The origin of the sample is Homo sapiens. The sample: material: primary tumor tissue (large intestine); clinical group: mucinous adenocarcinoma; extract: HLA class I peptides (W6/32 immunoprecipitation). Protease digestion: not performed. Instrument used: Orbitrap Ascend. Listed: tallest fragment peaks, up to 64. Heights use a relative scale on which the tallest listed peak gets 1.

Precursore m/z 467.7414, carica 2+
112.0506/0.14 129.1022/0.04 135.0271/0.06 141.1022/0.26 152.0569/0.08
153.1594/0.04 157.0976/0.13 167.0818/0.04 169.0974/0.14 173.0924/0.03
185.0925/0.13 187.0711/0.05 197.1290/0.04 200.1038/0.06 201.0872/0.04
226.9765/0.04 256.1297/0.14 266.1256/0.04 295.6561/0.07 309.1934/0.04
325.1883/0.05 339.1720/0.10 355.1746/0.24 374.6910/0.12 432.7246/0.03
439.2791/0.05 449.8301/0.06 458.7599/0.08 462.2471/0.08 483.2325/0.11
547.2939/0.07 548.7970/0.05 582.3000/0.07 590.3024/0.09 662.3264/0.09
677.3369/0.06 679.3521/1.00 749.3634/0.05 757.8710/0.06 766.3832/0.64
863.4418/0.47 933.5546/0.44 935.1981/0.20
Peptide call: APSPVQHQA - 99%
Modified residues: none; Calculated mass: 933.4668 Da; Matched intensity: 69%; Bonds covered: 6 of 8; From protein: Ataxin-2-like protein (ATXN2L, Q8WWM7); Protein positions: 890-898; Organism: Homo sapiens; Measured neutral mass: 933.468 Da
Explained peaks: 355.1746 y(3)+; 483.2325 y(4)+; 582.3000 y(5)+; 679.3521 y(6)+; 766.3832 y(7)+; 863.4418 y(8)+; 169.0974 b(2)+; 256.1297 b(3)+; 200.1038 y(2)-H2O+; 201.0872 y(2)-NH3+; 662.3264 y(6)-NH3+; 749.3634 y(7)-NH3+; 374.6910 y(7)-H2O++; 141.1022 a(2)+; 157.0976 int. PS-CO; 167.0818 int. PS-H2O; 185.0925 int. PS; 197.1290 int. PV; 266.1256 int. QH; 325.1883 int. PVQ; 462.2471 int. PVQH; 590.3024 int. PVQHQ